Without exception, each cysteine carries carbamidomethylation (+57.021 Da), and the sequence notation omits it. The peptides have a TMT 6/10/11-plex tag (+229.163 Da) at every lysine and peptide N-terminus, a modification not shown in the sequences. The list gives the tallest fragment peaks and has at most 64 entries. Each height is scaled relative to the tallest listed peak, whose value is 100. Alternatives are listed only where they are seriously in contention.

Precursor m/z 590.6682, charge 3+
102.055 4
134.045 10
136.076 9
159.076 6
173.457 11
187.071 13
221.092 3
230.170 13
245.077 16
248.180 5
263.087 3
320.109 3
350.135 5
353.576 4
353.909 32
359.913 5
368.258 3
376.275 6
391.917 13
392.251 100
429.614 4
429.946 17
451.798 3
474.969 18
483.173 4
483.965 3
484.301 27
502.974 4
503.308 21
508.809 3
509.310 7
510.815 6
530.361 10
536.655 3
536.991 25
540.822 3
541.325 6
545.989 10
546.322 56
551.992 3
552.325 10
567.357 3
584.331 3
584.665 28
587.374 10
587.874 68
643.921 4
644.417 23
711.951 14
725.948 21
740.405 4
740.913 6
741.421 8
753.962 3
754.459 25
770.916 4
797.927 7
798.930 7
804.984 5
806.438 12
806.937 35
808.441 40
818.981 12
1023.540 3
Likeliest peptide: KKN[+0.9840]DIYGED
Est. probability: 99%
Other contenders: -
Modified residues: deamidation on N3
Precursor mass error: +0.7 ppm
Cleavages seen: 6 of 8
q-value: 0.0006
From protein: Rab GDP dissociation inhibitor beta (GDI2, P50395)
Location: 437-445
Species: Homo sapiens
Assigned peaks:
b4++: 587.87
p-H2O+++: 584.67
b7++: 754.46
b5++: 644.42
b6++: 725.95
y2-H2O: 245.08
whole tag: 230.17
b8++: 818.98
y1: 134.05
b3++: 530.36
immonium Y: 136.08
internal YGE: 350.14
immonium E: 102.06
y4: 483.17
y3: 320.11
y2: 263.09

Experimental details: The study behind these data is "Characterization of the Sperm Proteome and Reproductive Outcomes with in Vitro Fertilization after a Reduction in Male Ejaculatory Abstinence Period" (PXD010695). Sample species: Homo sapiens. Conditions of this sample: material: sperm from semen; clinical group: normal. The digest was prepared with trypsin. Measured on Orbitrap Fusion (HCD).